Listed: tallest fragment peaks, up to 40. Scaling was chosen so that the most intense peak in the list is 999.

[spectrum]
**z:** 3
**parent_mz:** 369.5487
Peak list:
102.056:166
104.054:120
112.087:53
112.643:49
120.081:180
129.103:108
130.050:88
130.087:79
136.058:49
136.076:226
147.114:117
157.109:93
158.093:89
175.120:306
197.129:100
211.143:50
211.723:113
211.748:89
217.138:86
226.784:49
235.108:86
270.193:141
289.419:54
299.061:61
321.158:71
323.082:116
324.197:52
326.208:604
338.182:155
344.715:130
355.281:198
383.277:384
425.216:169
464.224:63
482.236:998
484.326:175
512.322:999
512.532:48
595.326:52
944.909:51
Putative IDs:
#1 RLIEIGSYR - very strong
Modified residues: none
Error: -0.1 ppm
Species: Bacillus subtilis
Identified fragments: 512.322 b4 | 482.236 y4 | 383.277 b3 | 175.120 y1 | 136.076 immonium Y | 355.281 a3 | 484.326 a4 | 425.216 y3 | 102.056 immonium E | 338.182 y2 | 270.193 b2 | 157.109 y1-H2O | 158.093 y1-NH3 | 321.158 y2-NH3 | 464.224 y4-H2O | 112.087 immonium R-NH3 | 595.326 y5

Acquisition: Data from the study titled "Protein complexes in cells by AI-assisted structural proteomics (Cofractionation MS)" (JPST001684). Sampled organism(s): Bacillus subtilis subsp. subtilis str. 168. Recorded for this sample: strain: 168. Digestion protease: trypsin. Instrument = Q Exactive.